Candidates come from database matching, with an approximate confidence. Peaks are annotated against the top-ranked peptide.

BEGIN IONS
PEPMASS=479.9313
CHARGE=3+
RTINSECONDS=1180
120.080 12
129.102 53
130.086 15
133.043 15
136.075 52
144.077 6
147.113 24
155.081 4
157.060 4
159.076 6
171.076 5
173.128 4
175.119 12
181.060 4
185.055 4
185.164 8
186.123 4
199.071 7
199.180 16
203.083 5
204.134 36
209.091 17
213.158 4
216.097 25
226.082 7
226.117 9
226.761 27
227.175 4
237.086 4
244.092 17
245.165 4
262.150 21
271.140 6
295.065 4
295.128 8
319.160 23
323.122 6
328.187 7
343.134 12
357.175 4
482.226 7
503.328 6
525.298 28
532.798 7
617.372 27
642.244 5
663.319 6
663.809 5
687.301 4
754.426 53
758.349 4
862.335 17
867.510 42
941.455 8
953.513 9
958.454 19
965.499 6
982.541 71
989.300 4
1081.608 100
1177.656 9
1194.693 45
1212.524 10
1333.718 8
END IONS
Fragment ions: 129.102 y1-H2O, 130.086 y1-NH3, 147.113 y1, 185.164 internal-IV-CO, 213.158 internal-IV, 216.097 a2, 226.082 b2-H2O, 244.092 b2, 328.187 internal-IVD, 357.175 b3, 503.328 y4, 532.798 y9-NH3 2+, 617.372 y5, 754.426 y6, 867.510 y7, 982.541 y8, 1081.608 y9, 1177.656 y10-NH3, 1194.693 y10
Call: NEIVDLHNSLRK [0.99]
Modified residues: none
Chemical formula: C61H104N20O20
Matched intensity: 52%
Backbone bonds with an ion: 8 of 11
Source protein: BATXCRISP1 (A0A1L8D673)
Position in protein: 35-46
Precursor neutral mass: 1436.772 Da
Stretches of unproven order: N1-E2, S9-R11

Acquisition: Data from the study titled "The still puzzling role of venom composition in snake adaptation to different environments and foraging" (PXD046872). Pooled venom per species (30 µg) reduced, alkylated, FASP trypsin digestion, StageTip C18 desalting; 100 ng injected in triplicate on PepMap Neo C18 nanoLC, Orbitrap Exploris 480, positive DDA top-20 HCD. Experimental condition: material: venom (pooled per species); extract: in-solution tryptic digest (FASP); setting: wild-caught, Amazon rainforest. Protein digestion was performed with trypsin. Measurements were performed with Orbitrap Exploris 480 as the instrument.